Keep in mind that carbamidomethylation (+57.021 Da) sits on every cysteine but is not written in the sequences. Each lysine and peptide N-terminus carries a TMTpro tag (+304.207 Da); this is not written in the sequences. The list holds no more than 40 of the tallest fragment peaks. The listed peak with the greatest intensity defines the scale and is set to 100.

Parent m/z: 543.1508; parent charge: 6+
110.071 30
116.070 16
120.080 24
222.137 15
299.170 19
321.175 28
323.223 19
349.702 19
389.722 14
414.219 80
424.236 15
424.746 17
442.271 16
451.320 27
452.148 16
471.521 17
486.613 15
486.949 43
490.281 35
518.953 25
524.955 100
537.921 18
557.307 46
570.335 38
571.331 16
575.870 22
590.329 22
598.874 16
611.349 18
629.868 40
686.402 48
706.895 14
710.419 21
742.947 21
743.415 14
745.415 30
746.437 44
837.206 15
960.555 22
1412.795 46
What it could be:
1. HQQEPTKDPVILNALLHVCK picked at isotope +1	99%
Modified residues: only the fixed ones
Molecular formula: C127[13C]21H245N33[15N]6O39S
Matched intensity: 62%
Cleavages seen: 15 of 19
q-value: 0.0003
Species: Homo sapiens
Fragment ions: 110.07 immonium H | 299.17 LNA internal | 349.70 b3²⁺ | 414.22 b4²⁺ | 424.24 y4²⁺ | 442.27 b1 | 451.32 y1 | 486.61 b7³⁺ | 486.95 b7³⁺ iso1 | 524.96 b8³⁺ | 557.31 b9³⁺ | 570.34 b2 | 590.33 b10³⁺ | 611.35 y2 | 629.87 y8²⁺ | 686.40 y9²⁺ | 710.42 y3 | 742.95 y10²⁺ | 746.44 PTKD internal | 960.56 y5

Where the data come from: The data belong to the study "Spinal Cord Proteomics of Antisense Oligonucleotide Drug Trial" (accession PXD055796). Sampled organism(s): Homo sapiens. Experimental condition: run type: fraction series; material: spinal cord tissue; extract: high-pH reversed-phase peptide fraction; fraction: 24. Cleavage enzyme: trypsin. Data were collected with HCD fragmentation on Orbitrap Astral.